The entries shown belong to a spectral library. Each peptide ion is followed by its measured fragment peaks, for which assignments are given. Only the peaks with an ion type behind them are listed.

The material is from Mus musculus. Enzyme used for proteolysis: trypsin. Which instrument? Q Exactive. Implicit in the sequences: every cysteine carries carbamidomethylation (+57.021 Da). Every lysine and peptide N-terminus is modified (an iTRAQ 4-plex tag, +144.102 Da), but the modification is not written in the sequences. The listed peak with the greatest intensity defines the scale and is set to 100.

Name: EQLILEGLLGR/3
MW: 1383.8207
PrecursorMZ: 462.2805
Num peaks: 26
102.055 7 E immonium
143.118 6 internal GL-CO
158.092 11 y1-NH3
171.113 5 internal GL
175.119 19 y1
187.071 3 internal EG
215.114 10 y2-NH3
215.139 7 internal LE-CO
232.140 21 y2
243.133 5 internal LE
274.152 10 b1
300.155 12 internal LEG
328.198 9 y3-NH3
345.224 26 y3
374.215 3 a2
402.210 66 b2
458.308 8 y4
487.300 26 a3
515.294 100 b3
515.331 54 y5
600.384 5 a4
626.362 14 y6-H2O
628.379 39 b4
644.373 45 y6
741.464 7 b5
757.456 24 y7
Match probability: 0.99

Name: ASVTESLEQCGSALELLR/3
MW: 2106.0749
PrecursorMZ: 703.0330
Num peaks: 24
102.055 33 E immonium
133.043 32 C(cam) immonium
145.109 74 cleaved tag
175.119 100 y1
201.123 26 internal VT
215.139 24 internal LE-CO
243.134 26 internal LE
288.203 33 y2
303.178 33 b2
401.287 29 y3
402.246 68 b3
530.330 28 y4
614.328 24 b5-H2O
632.338 55 b5
643.413 24 y5
701.357 68 b6-H2O
714.452 28 y6
719.369 86 b6
801.482 35 y7
814.445 26 b7-H2O
858.506 91 y8
961.494 24 b8
1018.538 70 y9
1146.593 22 y10
Match probability: 0.99

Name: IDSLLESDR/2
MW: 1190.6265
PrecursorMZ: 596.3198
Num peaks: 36
112.087 5 R-NH3 immonium
145.108 61 cleaved tag
158.093 14 y1-NH3
175.119 99 y1
203.067 5 internal DS
230.198 16 a1
243.134 6 internal LE
258.193 17 b1
273.120 11 y2-NH3
290.146 5 y2
298.140 12 internal DSL-H2O
316.150 13 internal DSL
360.151 13 y3-NH3
373.220 34 b2
377.178 38 y3
429.235 9 internal DSLL
432.258 7 a3
442.242 20 b3-H2O
460.253 32 b3
489.194 7 y4-NH3
506.221 16 y4
545.342 14 a4
555.327 32 b4-H2O
573.337 28 b4
587.316 8 prec-H2O++
602.279 5 y5-NH3
619.305 32 y5
686.422 16 b5
732.390 18 y6
801.411 7 y7-H2O
815.465 9 b6
819.422 90 y7
916.438 8 y8-H2O
917.426 7 y8-NH3
934.449 100 y8
1017.524 5 b8
Match probability: 0.99

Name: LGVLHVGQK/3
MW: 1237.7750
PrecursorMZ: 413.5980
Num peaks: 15
110.071 100 H immonium
145.108 21 cleaved tag
258.193 6 b1
291.215 58 y1
315.215 22 b2
332.717 7 b5++
386.289 37 a3
401.264 5 y2-H2O
402.247 12 y2-NH3
419.274 5 y2
459.269 5 y3-NH3
476.295 63 y3
499.373 11 a4
527.368 62 b4
575.367 22 y4
Match probability: 0.99